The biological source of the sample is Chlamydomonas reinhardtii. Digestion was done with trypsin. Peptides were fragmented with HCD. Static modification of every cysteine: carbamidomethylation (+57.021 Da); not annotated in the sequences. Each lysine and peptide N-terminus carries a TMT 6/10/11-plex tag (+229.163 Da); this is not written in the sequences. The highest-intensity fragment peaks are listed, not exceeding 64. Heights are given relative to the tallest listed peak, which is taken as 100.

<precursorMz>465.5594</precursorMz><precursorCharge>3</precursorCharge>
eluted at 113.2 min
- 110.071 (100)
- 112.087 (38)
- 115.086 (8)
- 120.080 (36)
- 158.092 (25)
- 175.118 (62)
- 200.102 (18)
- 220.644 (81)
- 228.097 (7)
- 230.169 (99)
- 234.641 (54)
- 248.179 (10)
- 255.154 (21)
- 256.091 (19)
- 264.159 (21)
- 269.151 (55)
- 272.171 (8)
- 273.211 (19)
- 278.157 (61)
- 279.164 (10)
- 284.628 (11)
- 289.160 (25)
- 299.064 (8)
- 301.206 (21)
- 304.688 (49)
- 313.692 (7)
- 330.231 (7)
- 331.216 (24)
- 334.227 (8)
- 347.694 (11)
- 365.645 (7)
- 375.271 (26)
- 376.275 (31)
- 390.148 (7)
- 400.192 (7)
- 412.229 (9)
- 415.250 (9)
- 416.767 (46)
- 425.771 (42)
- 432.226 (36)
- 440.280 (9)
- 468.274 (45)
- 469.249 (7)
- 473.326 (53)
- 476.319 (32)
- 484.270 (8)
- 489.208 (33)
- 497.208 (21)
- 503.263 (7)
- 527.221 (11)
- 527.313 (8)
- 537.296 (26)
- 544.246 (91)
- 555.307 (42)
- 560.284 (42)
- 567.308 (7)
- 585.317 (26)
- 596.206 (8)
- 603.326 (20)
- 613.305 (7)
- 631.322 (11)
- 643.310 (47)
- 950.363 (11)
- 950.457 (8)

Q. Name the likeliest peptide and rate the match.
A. THSVVGS[Phospho]EGGR
Certainty: confident, 99%

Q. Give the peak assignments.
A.
* 110.071 = Imm-H
* 230.169 = cleaved tag
* 544.246 = y6-H3PO4
* 175.118 = y1
* 278.157 = b3^2
* 269.151 = b3-H2O^2
* 234.641 = b2^2
* 643.310 = y7-H3PO4
* 468.274 = b2
* 555.307 = b3
* 112.087 = Imm-R-NH3
* 537.296 = b3-H2O
* 289.160 = y3
* 158.092 = y1-NH3
* 331.216 = b1
* 440.280 = a2
* 527.313 = a3
* 400.192 = y4-H2O

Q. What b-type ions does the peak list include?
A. b1, b2 and b3.

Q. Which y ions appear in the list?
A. y1 and y3.

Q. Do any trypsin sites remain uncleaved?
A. It has none.

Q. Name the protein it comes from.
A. Flagellar associated protein (CHLRE_16g696050v5, A0A2K3CS70), residues 850 to 860.